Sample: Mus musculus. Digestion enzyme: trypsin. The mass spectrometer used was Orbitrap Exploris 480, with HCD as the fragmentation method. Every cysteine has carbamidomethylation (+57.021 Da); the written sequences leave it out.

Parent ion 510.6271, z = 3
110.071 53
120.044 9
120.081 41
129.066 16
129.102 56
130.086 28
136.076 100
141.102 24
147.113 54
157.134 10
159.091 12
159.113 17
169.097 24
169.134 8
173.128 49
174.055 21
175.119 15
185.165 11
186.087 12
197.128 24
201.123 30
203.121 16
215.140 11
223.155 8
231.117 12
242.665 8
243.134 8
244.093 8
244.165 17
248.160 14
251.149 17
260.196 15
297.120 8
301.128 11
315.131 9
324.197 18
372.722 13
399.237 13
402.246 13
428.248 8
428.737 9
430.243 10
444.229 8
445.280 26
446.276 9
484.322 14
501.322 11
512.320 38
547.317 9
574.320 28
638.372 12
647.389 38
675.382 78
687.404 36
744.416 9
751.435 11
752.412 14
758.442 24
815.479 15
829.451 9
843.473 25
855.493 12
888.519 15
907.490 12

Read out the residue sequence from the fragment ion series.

The precursor at m/z 510.6271, charge 3+, has a neutral mass of 1528.859 Da.

y ladder, read from the C-terminal end, beginning with water plus a proton (19.018):
y1 147.113: +128.095 = K
y2 260.196: +113.083 = L/I
y4 445.280: +185.084 = a gap (could be A + N, or G + Q, in either order)
y5 574.320: +129.040 = E
y6 687.404: +113.084 = L/I
y7 758.442: +71.038 = A
y8 855.493: +97.051 = P
From the last y ion to the intact peptide (MH+): 674.37 = a stretch of undetermined residues

b series, read from the N-terminus, starting from a proton (1.007):
b 399.237: +398.230 = a stretch of undetermined residues
b 512.320: +113.083 = L/I
b 675.382: +163.062 = Y
b 843.473: +168.091 = a gap (could be A + P, in either order)

These singly charged ions give only part of the sequence: <398.230>LYPALE<185.084>LK. L stands for leucine or isoleucine, which have the same mass.

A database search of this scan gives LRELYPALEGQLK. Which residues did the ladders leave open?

Gap 398.230 -> LRE (398.228)
Gap 185.084 -> GQ (185.080)
Whole peptide: calculated 1528.861 Da, measured 1528.859.

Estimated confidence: very high, 99%
Assignments:
| m/z | ion |
|---|---|
| 147.11 | y1 +K |
| 260.20 | y2 +L |
| 445.28 | y4 +GQ |
| 574.32 | y5 +E |
| 687.40 | y6 +L |
| 758.44 | y7 +A |
| 855.49 | y8 +P |
| 428.25 | y8++ |
| 399.24 | b3 +LRE |
| 512.32 | b4 +L |
| 675.38 | b5 +Y |
| 843.47 | b7 +PA |
| 129.10 | y1-H2O |
| 130.09 | y1-NH3 |
| 484.32 | a4 |
| 647.39 | a5 |
| 815.48 | a7 |
| 297.12 | int. EGQ-H2O |
| 315.13 | int. EGQ |
| 136.08 | Y immonium |
Probably co-isolated: MVVNEGADGGQSVYHIHLHVLGGR (5+, m/z 509.86): y1 175.12, b2 231.12, y4 402.25, b4 444.23, y6 638.37, y8 888.52